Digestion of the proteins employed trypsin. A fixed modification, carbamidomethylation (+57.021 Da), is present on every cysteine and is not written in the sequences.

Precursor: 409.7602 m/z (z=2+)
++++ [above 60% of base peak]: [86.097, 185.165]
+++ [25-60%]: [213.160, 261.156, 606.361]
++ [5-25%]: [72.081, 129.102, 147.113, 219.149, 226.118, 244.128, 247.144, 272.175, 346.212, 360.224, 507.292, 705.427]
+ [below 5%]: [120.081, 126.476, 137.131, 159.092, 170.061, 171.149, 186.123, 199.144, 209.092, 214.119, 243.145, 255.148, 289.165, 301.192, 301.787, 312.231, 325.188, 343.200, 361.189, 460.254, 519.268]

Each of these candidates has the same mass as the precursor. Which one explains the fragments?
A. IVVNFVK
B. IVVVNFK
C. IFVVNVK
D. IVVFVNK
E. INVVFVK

Option: D; peptide: IVVFVNK. Matched b and y ions: 6 for A, 6 for B, 4 for C, 8 for D and 2 for E.

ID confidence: 99%
Ions assigned:
imm. L/I 86.097
a2 185.165
y5 606.361
y2 261.156
b2 213.160
imm. V 72.081
y3 360.224
internal VF 247.144
y4 507.292
y1-H2O 129.102
internal VF-CO 219.149
internal VVF 346.212
y6 705.427
y2-NH3 244.128
y1 147.113
imm. F 120.081
y2-H2O 243.145
internal VV-CO 171.149
internal FVN 361.189
internal VN 214.119
y3-NH3 343.200
internal VV 199.144
b3 312.231
internal VFVN 460.254
internal VN-CO 186.123